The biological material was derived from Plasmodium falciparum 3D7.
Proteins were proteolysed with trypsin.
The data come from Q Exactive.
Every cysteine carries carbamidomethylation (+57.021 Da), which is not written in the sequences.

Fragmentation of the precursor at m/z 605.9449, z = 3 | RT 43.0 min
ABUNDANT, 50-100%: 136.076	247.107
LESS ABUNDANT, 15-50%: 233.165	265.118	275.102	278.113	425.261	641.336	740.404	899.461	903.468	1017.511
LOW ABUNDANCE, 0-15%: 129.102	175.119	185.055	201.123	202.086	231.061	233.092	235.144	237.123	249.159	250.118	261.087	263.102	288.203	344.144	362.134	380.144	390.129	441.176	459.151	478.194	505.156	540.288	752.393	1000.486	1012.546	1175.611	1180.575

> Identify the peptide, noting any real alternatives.
EYDDLYNYVTDHLR, 0.99

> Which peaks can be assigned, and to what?
  175.119 y1
  288.203 y2
  425.261 y3
  540.288 y4
  641.336 y5
  740.404 y6
  903.468 y7
  1017.511 y8
  1180.575 y9
  1000.486 y8-NH3
  275.102 b2-H2O
  390.129 b3-H2O
  505.156 b4-H2O
  265.118 a2
  380.144 a3
  201.123 int(VT)
  231.061 int(DD)
  250.118 int(YN-CO)
  278.113 int(YN)
  344.144 int(DDL)
  441.176 int(YNY)
  136.076 imm. Y
Likely interfering peptide: LFDYTYIFSDQFKK, 3+, precursor 605.64. Ions: y6 752.393, y7 899.461, y8 1012.546, y9 1175.611